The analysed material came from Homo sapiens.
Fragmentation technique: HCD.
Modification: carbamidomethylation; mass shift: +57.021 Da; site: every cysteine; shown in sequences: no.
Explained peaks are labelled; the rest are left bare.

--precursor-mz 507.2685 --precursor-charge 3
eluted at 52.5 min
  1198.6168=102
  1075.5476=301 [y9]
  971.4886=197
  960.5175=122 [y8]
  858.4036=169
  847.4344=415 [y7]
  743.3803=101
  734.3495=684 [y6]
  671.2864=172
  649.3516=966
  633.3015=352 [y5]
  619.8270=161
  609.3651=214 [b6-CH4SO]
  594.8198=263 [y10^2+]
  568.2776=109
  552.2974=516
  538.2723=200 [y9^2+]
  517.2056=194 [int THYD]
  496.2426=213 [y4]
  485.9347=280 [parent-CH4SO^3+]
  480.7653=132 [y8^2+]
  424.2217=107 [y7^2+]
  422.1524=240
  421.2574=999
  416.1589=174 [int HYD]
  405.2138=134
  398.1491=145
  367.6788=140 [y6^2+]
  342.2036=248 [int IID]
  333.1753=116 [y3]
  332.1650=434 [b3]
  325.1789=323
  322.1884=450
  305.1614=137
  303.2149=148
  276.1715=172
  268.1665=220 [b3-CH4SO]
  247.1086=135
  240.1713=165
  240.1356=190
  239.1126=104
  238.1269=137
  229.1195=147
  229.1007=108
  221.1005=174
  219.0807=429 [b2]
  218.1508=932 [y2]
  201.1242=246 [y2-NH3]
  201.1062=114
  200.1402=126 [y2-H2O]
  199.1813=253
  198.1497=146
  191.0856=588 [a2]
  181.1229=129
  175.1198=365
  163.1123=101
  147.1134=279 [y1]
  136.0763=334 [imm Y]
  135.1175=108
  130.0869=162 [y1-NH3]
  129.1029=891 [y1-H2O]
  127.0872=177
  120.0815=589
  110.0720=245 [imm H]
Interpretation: M[Oxidation]AIIDILTHYDAK 0.99
Mods: oxidation on M1; Molecular formula: C68H110N16O21S; Calculated monoisotopic mass: 1518.7752 Da; Species: Homo sapiens